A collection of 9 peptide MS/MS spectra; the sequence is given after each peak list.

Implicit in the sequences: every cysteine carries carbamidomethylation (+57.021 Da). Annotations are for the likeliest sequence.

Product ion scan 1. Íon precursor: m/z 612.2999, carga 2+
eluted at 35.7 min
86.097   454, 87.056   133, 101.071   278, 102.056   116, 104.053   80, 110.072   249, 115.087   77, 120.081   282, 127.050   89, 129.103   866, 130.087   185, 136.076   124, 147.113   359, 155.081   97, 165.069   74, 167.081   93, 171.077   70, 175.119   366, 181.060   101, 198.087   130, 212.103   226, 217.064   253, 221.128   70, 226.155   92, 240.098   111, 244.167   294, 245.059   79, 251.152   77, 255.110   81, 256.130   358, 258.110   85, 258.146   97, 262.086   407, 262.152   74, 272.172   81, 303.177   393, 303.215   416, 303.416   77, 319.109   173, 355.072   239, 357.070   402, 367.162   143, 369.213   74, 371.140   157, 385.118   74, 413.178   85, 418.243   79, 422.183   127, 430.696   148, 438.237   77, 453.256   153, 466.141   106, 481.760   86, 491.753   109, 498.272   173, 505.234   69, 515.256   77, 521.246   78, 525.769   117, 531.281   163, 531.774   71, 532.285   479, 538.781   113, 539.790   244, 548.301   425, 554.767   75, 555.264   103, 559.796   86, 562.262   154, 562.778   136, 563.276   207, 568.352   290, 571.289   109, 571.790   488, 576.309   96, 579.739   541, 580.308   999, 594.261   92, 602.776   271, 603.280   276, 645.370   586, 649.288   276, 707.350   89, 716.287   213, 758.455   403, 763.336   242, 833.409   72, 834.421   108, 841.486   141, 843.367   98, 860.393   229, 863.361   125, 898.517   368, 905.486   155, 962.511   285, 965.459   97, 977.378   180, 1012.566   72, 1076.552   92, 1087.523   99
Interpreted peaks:
86.097,L/I immonium
87.056,N immonium
104.053,M immonium
129.103,y1-H2O
130.087,y1-NH3
147.113,y1
198.087,b2-CH4SO
245.059,b2-NH3
255.110,b3-CH4SO
262.086,b2
303.215,y2
319.109,b3
418.243,y3
466.141,b4
481.760,y8(2+)
515.256,y4-NH3
532.285,y4
538.781,y9(2+)
645.370,y5
758.455,y6
841.486,y7-CH4SO
898.517,y8-CH4SO
905.486,y7
962.511,y8
1076.552,y9
Top candidate: M[Oxidation]NGM[Oxidation]LLNDRK
Match confidence: 99%
Alternatives: none
Share of listed intensity explained: 32% | Cleavages seen: 9 of 9 | Measured neutral mass: 1222.585 Da

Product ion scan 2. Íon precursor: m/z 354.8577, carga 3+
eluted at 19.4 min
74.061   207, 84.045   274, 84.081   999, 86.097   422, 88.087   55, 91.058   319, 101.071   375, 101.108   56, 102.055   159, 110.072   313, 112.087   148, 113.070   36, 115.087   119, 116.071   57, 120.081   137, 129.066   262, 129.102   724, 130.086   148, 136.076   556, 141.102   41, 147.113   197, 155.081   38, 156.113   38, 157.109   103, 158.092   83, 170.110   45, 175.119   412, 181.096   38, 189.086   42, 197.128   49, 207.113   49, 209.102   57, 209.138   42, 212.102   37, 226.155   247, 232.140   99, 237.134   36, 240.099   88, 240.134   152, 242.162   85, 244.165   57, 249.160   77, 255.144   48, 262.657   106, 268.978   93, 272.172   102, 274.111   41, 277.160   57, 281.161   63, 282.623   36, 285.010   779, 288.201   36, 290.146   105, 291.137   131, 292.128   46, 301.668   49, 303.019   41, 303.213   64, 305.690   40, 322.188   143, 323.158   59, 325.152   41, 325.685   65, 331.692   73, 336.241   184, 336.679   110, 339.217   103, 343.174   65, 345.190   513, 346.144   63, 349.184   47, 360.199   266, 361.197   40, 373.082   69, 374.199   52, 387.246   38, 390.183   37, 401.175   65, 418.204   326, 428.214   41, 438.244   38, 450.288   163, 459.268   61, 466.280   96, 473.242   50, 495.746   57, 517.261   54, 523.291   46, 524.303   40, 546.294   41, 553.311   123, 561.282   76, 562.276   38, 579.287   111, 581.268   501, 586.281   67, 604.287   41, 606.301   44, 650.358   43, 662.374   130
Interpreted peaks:
74.061,T immonium
84.045,E-H2O immonium
84.081,K-NH3 immonium
101.071,Q immonium
101.108,a1
102.055,E immonium
112.087,R-NH3 immonium
157.109,y1-H2O
158.092,y1-NH3
175.119,y1
232.140,y2
343.174,y3-NH3
349.184,parent-NH3(3+)
360.199,y3
428.214,b4-H2O
459.268,y4
517.261,b5
546.294,y5
586.281,b6-H2O
Top candidate: KTESASVQGR
Match confidence: 90%
Alternatives: none
Share of listed intensity explained: 26% | Cleavages seen: 5 of 9 | Measured neutral mass: 1061.551 Da

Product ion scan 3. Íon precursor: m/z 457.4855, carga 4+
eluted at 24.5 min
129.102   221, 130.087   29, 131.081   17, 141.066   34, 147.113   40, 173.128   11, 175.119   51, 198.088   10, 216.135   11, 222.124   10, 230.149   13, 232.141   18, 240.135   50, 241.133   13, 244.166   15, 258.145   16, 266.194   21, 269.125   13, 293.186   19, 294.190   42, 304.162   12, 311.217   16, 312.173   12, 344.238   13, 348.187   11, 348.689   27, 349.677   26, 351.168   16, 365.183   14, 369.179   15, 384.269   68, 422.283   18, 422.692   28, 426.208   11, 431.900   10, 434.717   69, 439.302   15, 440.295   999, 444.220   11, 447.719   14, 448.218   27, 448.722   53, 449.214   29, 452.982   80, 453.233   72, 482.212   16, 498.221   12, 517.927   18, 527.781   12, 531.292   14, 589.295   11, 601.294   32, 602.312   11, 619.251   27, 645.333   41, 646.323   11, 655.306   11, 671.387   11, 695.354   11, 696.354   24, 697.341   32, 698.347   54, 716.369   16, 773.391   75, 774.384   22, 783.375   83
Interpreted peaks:
129.102,y1-H2O
130.087,y1-NH3
147.113,y1
230.149,a2
240.135,b2-H2O
258.145,b2
349.677,y6(2+)
369.179,b3-H2O
452.982,parent-H2O(4+)
453.233,parent-H2O(4+)+i
498.221,b4-H2O
527.781,y9(2+)
601.294,y5
698.347,y6
Top candidate: EKEEEKVEKPPDNQK
Match confidence: 90%
Alternatives: none
Share of listed intensity explained: 23% | Cleavages seen: 5 of 14 | Measured neutral mass: 1825.913 Da

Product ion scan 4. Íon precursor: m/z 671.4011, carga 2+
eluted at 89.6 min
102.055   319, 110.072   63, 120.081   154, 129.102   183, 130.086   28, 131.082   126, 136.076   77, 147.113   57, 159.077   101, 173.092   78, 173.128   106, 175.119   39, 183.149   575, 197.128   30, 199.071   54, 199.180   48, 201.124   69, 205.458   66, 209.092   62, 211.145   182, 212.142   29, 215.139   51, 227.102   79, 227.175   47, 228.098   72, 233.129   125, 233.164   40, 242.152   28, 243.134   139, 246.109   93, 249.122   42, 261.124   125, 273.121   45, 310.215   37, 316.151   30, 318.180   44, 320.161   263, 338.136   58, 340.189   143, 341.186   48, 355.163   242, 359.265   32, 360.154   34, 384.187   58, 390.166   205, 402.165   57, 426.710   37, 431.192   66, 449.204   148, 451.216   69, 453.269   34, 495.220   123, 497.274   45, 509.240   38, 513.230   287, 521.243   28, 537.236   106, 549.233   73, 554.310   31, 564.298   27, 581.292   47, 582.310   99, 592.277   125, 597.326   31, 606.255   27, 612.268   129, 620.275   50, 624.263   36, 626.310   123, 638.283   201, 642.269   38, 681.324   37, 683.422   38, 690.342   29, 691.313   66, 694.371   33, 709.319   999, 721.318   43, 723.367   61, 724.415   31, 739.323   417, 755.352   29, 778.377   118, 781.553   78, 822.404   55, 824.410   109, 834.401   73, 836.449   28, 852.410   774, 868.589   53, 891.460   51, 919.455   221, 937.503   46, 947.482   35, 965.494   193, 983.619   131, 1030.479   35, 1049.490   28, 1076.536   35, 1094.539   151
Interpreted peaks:
129.102,y1-H2O
130.086,y1-NH3
131.082,a2
147.113,y1
159.077,b2
228.098,b3-H2O
246.109,b3
341.186,b4-H2O
359.265,y3
781.553,y7
868.589,y8
983.619,y9
Top candidate: SASLDSPVLLVIK
Match confidence: 90%
Alternatives: none
Share of listed intensity explained: 9% | Cleavages seen: 7 of 12 | Measured neutral mass: 1340.788 Da

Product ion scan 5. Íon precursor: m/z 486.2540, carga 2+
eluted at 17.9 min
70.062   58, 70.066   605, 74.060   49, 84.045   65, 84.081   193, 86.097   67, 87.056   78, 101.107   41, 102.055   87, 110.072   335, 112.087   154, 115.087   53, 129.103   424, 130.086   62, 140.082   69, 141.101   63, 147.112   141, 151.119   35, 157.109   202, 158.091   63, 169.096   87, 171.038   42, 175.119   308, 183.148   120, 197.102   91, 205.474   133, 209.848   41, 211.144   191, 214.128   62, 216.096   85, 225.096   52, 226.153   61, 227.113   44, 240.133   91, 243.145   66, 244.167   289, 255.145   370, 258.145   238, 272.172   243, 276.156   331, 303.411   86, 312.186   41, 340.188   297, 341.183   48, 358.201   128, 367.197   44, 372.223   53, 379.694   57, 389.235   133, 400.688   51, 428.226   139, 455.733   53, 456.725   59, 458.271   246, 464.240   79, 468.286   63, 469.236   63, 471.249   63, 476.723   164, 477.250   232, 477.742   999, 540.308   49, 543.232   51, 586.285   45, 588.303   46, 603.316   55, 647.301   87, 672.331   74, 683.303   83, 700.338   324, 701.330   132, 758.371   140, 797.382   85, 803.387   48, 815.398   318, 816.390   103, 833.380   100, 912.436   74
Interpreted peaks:
70.066,P immonium
74.060,T immonium
87.056,N immonium
112.087,R-NH3 immonium
157.109,y1-H2O
158.091,y1-NH3
175.119,y1
197.102,b2-NH3
214.128,b2
255.145,y2-NH3
272.172,y2
379.694,y7(2+)
477.250,parent-H2O(2+)
477.742,parent-NH3(2+)
586.285,b6
683.303,b7-NH3
700.338,b7
758.371,y7
797.382,b8
815.398,y8
Top candidate: RGPTSSNPR
Match confidence: 95%
Alternatives: none
Share of listed intensity explained: 42% | Cleavages seen: 5 of 8 | Measured neutral mass: 970.493 Da

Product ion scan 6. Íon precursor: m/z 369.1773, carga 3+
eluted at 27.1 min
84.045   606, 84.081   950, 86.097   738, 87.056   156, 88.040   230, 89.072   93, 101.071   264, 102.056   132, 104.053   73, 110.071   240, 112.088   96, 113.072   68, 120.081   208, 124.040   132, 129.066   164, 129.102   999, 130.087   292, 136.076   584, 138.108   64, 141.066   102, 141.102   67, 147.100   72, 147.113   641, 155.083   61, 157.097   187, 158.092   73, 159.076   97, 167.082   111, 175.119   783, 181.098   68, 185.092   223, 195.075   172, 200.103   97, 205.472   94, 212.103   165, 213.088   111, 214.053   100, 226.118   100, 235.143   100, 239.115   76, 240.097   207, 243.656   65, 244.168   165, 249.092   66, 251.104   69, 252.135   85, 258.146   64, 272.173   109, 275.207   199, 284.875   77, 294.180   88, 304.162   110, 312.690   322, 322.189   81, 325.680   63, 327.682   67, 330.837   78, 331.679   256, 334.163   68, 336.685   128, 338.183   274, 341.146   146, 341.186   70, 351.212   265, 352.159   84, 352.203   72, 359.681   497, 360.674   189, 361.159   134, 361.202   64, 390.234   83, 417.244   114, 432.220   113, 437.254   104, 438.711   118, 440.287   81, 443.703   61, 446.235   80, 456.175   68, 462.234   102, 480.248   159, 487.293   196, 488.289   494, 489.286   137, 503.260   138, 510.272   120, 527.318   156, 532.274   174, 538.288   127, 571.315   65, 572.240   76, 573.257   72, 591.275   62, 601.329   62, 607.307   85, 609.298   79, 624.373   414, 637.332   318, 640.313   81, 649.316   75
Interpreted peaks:
84.045,Q-NH3 immonium
84.081,K-NH3 immonium
88.040,a1
101.071,Q immonium
129.102,y1-H2O
130.087,y1-NH3
136.076,Y immonium
138.108,y2(2+)
147.113,y1
185.092,a2
195.075,b2-H2O
213.088,b2
235.143,y4-H2O(2+)
275.207,y2
325.680,y5(2+)
330.837,y8(3+)
341.146,b3
390.234,y3
438.711,y7-NH3(2+)
456.175,b4
487.293,y4
Top candidate: DPQDYPDKK
Match confidence: 99%
Alternatives: none
Share of listed intensity explained: 35% | Cleavages seen: 8 of 8 | Measured neutral mass: 1104.510 Da

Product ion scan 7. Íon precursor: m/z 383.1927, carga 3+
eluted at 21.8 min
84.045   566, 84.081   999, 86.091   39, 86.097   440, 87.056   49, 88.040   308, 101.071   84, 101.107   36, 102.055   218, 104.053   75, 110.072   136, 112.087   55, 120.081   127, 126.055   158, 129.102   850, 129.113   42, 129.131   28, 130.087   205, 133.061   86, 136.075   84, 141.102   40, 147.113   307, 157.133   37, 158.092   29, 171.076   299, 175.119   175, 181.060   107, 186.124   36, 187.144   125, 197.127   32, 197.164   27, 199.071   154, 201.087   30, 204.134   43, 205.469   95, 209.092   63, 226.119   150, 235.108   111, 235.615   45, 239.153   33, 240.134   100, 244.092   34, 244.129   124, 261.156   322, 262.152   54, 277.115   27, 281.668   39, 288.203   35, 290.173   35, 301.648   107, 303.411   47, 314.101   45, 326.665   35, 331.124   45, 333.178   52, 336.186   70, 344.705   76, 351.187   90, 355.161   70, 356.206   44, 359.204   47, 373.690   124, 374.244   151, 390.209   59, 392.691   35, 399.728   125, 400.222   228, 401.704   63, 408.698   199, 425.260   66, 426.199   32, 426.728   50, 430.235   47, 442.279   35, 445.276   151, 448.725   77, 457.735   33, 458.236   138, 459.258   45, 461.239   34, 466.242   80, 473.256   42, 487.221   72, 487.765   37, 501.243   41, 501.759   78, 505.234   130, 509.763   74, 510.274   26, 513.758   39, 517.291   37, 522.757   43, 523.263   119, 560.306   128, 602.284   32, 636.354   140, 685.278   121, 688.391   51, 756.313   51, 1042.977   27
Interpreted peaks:
84.045,E-H2O immonium
84.081,K-NH3 immonium
86.097,L/I immonium
87.056,N immonium
88.040,D immonium
101.071,Q immonium
101.107,K immonium
102.055,a1
129.102,y1-H2O
130.087,y1-NH3
147.113,y1
199.071,b2-H2O
244.129,y2-NH3
261.156,y2
314.101,b3-H2O
331.124,internal-SDQ
336.186,y6-NH3(2+)
344.705,y6(2+)
374.244,y3
399.728,y7-H2O(2+)
400.222,y7-NH3(2+)
445.276,y4
457.735,y8-NH3(2+)
466.242,y8(2+)
501.243,y9-NH3(2+)
509.763,y9(2+)
560.306,y5
685.278,b6-H2O
688.391,y6
756.313,b7-H2O
Top candidate: ESDQKDALNK
Match confidence: 99%
Alternatives: none
Share of listed intensity explained: 55% | Cleavages seen: 8 of 9 | Measured neutral mass: 1146.556 Da

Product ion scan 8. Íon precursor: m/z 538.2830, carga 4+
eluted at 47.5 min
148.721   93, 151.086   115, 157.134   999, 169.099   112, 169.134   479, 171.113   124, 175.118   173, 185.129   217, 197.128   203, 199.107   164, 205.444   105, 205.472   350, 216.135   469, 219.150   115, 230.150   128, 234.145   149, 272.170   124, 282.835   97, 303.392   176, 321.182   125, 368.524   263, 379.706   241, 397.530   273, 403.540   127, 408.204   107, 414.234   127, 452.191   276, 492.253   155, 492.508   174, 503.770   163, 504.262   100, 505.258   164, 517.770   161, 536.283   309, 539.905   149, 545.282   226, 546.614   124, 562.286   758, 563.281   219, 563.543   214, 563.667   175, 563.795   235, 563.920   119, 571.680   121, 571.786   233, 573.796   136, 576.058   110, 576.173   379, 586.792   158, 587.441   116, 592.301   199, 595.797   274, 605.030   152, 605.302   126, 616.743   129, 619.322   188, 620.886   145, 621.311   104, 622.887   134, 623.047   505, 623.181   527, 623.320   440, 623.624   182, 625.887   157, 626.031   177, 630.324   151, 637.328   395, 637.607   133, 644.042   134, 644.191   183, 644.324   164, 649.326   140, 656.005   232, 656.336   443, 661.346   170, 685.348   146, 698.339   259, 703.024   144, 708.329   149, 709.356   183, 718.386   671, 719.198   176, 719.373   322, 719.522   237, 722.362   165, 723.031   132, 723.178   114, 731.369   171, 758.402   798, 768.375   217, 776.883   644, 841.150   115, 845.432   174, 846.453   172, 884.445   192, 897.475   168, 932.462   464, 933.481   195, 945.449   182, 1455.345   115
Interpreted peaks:
157.134,a2
185.129,b2
216.135,y2-H2O
234.145,y2
321.182,y3
379.706,y8(2+)
408.204,y4
414.234,internal-PTSK
492.253,y20(4+)
492.508,y20(4+)+i
505.258,y5
562.286,y6
644.324,y7-NH3
656.005,y20(3+)
656.336,y20(3+)+i
661.346,y7
758.402,y8
768.375,y16-NH3(2+)
776.883,y16(2+)
845.432,y9
884.445,y18(2+)
932.462,y10
Top candidate: ALPTSKPEGSLHSSPVGPSSSK
Match confidence: 99%
Alternatives: none
Share of listed intensity explained: 32% | Cleavages seen: 12 of 21 | Measured neutral mass: 2149.103 Da

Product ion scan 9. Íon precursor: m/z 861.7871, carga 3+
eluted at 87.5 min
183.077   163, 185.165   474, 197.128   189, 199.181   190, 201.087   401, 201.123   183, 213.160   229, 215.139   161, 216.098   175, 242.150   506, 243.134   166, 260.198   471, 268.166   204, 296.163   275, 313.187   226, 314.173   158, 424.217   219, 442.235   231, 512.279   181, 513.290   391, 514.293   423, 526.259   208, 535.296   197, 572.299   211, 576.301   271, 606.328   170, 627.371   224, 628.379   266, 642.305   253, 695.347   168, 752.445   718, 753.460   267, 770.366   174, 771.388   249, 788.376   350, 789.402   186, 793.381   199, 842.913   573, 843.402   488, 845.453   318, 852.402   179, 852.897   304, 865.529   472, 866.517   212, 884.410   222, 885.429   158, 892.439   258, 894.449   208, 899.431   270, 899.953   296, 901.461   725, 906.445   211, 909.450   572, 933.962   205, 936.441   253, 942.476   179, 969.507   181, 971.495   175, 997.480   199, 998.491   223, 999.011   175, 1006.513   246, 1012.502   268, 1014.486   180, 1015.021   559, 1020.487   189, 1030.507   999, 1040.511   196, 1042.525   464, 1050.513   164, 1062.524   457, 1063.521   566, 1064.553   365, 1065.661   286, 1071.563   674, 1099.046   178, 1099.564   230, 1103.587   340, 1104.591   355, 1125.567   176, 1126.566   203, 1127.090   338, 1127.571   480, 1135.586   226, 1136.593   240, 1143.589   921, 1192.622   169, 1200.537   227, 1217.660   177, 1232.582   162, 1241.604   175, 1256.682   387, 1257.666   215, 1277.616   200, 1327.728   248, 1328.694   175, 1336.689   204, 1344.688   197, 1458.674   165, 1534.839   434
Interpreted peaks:
183.077,b2-H2O
201.087,b2
201.123,y2-NH3
296.163,b3-H2O
313.187,internal-ALQ
314.173,b3
424.217,b4-H2O
442.235,b4
752.445,y7
865.529,y8
1006.513,y18-NH3(2+)
1015.021,y18(2+)
1071.563,y19(2+)
1127.090,y20-NH3(2+)
1135.586,y20(2+)
1534.839,y14
Top candidate: EALQINQDHPDAWSLIGNLHLAK
Match confidence: 90%
Alternatives: none
Share of listed intensity explained: 19% | Cleavages seen: 7 of 22 | Measured neutral mass: 2582.339 Da

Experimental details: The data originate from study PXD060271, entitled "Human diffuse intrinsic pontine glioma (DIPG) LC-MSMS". Taxonomy: Homo sapiens. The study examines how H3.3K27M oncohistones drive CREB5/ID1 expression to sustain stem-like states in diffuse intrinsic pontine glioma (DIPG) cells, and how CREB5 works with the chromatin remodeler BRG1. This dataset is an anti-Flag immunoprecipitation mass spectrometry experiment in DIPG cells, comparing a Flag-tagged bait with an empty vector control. Protease for the digest: trypsin. Mass spectrometer: Q Exactive HF. Fragmentation method: HCD.